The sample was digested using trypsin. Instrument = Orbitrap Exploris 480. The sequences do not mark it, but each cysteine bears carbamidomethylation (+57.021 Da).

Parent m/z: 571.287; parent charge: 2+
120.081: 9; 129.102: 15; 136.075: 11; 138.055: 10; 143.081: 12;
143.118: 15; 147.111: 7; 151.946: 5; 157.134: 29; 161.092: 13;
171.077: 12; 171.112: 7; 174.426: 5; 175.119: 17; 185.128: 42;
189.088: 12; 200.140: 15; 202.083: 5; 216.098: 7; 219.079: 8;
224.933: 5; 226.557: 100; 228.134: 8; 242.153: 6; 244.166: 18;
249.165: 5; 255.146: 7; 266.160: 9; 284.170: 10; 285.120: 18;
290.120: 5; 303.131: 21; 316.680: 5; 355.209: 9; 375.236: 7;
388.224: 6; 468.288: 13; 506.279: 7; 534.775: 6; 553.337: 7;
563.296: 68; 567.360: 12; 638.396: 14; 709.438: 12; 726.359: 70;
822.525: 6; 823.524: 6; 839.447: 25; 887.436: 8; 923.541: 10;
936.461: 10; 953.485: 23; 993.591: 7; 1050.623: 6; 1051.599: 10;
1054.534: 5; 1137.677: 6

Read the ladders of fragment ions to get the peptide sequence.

The neutral mass is 1140.559 Da for the 2+ precursor at m/z 571.287.

Series: y; read from: C-terminus; start: water plus a proton (19.018):
y1 175.119: +156.101 = R
y3 375.236: +200.117 = a mass that would fit L/I + S, or T + V
y4 506.279: +131.043 = M
y5 563.296: +57.017 = G
y6 726.359: +163.063 = Y
y7 839.447: +113.088 = L/I
y8 953.485: +114.038 = N
y9 1054.534: +101.049 = T
Difference between MH+ and the last y ion: 87.03 = S

b ladder from the N-terminus, baseline proton = 1.007:
b2 189.088: +188.081 = a mass that would fit G + M, or S + T
b3 303.131: +114.043 = N

Result: STNLYGM(200.117 Da)R, incomplete where a mass is shown. Mass does not tell L from I, so L stands for either.

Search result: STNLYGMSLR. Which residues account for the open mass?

SL accounts for the 200.117 gap (calc. 200.116).
Peptide mass: 1140.560 Da (calculated).

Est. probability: 0.99
Marked peaks: 175.119 is y1 | 375.236 is y3 | 506.279 is y4 | 563.296 is y5 | 726.359 is y6 | 839.447 is y7 | 953.485 is y8 | 1054.534 is y9 | 189.088 is b2 | 303.131 is b3 | 936.461 is y8-NH3 | 171.077 is b2-H2O | 285.120 is b3-H2O | 161.092 is a2 | 136.075 is Imm-Y
Further peaks fit a co-eluting peptide: IAVGGSSSGGNLAAVLAHK/3 at m/z 570.32, with 147.111 is y1 | 185.128 is b2 | 284.170 is y2 | 355.209 is y3 | 567.360 is y5 | 638.396 is y6 | 709.438 is y7 | 822.525 is y8 | 993.591 is y10